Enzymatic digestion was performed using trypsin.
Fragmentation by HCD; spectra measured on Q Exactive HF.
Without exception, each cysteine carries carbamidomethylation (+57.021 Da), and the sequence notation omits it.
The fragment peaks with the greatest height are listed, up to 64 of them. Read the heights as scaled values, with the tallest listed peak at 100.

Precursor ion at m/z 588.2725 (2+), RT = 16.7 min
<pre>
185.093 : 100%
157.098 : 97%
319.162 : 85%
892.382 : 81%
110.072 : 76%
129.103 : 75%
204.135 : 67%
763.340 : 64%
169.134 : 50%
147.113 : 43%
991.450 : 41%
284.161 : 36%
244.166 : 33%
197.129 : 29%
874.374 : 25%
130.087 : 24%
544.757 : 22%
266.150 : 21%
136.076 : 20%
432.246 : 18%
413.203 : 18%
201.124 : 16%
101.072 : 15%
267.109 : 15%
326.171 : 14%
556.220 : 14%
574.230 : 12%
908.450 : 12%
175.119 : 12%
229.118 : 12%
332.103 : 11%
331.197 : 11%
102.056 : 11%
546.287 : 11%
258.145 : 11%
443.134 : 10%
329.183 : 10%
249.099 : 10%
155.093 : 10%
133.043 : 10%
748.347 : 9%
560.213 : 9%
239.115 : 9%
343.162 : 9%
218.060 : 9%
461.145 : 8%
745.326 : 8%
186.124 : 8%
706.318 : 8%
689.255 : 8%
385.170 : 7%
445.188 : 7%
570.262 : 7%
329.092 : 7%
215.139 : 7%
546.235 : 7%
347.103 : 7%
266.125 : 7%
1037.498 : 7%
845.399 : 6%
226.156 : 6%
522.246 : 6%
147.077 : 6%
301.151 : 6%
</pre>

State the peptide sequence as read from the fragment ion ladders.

Precursor m/z = 588.2725, charge = 2+, neutral mass = 1174.530 Da.

Reading the y ions from the C-terminus, with water plus a proton (19.018) as the start:
y1 147.113: +128.095 = K
y2 204.135: +57.022 = G
y3 319.162: +115.027 = perhaps D
y4 432.246: +113.084 = L/I
y5 546.287: +114.041 = N
y6 706.318: +160.031 = C(+57.02)
y7 763.340: +57.022 = G
y8 892.382: +129.042 = E
y9 991.450: +99.068 = V
Delta mass, final y ion to intact peptide (MH+): 184.09 = a gap that fits P + S (order open)

b series read N-terminus first; origin at a proton (1.007):
b2 185.093: +184.086 = a gap that fits P + S (order open)
b3 284.161: +99.068 = V
b4 413.203: +129.042 = E

The steps fix <184.086>VEGCNL<115.027>GK, where a mass stands for residues that they leave open. Any L could be I.

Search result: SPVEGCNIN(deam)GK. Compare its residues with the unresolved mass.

SP accounts for the 184.086 gap (calc. 184.085).
N(deam) accounts for the 115.027 gap (calc. 115.027).
The whole peptide comes to 1174.529 Da, against 1174.530 measured.

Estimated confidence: almost certain, 99%
What each peak is: 185.093 (b2); 157.098 (a2); 319.162 (y3); 892.382 (y8); 129.103 (y1-H2O); 204.135 (y2); 763.340 (y7); 169.134 (int(PV-CO)); 147.113 (y1); 991.450 (y9); 284.161 (b3); 197.129 (int(PV)); 874.374 (y8-H2O); 130.087 (y1-NH3); 544.757 (y10++); 266.150 (b3-H2O); 432.246 (y4); 413.203 (b4); 201.124 (int(VE-CO)); 326.171 (int(PVE)); 229.118 (int(VE)); 332.103 (int(GCN)); 102.056 (E immonium); 546.287 (y5); 133.043 (C(cam) immonium); 343.162 (int(NIN(deam))); 218.060 (int(GC)); 461.145 (int(EGCN)); 186.124 (y2-H2O); 706.318 (y6); 445.188 (int(GCNI)); 329.092 (int(EGC-H2O)); 347.103 (int(EGC)); 301.151 (y3-H2O)